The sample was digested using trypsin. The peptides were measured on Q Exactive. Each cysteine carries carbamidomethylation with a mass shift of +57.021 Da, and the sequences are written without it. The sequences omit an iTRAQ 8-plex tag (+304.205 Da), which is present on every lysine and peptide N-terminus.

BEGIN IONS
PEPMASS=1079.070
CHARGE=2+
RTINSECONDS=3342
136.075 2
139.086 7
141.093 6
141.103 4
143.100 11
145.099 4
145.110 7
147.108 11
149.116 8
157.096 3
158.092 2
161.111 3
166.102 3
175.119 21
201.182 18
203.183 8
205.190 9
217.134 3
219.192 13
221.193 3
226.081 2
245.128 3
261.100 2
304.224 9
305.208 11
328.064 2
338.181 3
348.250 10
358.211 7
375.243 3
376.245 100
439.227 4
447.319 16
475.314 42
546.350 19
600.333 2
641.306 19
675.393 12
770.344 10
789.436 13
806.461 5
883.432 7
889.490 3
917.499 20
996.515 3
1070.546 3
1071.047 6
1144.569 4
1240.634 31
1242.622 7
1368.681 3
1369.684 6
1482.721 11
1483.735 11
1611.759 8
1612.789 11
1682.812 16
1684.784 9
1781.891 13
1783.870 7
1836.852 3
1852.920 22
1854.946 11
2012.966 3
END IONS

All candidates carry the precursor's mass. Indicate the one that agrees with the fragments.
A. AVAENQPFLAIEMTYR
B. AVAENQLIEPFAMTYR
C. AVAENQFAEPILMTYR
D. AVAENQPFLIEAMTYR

D fits best.

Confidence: 99%
Peak identities: imm. Y = 136.08, y1-NH3 = 158.09, y1 = 175.12, int PF-CO = 217.13, int PF = 245.13, y2 = 338.18, a1 = 348.25, int PFL = 358.21, b1 = 376.25, y3 = 439.23, a2 = 447.32, b2 = 475.31, b3 = 546.35, int PFLIE = 600.33, y5 = 641.31, b4 = 675.39, y6 = 770.34, b5 = 789.44, y7 = 883.43, b6 = 917.50, y8 = 996.52, p-NH3 2+ = 1070.55, p-NH3 2+ iso1 = 1071.05, b8-NH3 = 1144.57, y10 = 1240.63, y11 = 1368.68, y12 = 1482.72, y12 iso1 = 1483.74, y13 = 1611.76, y14 = 1682.81, y15 = 1781.89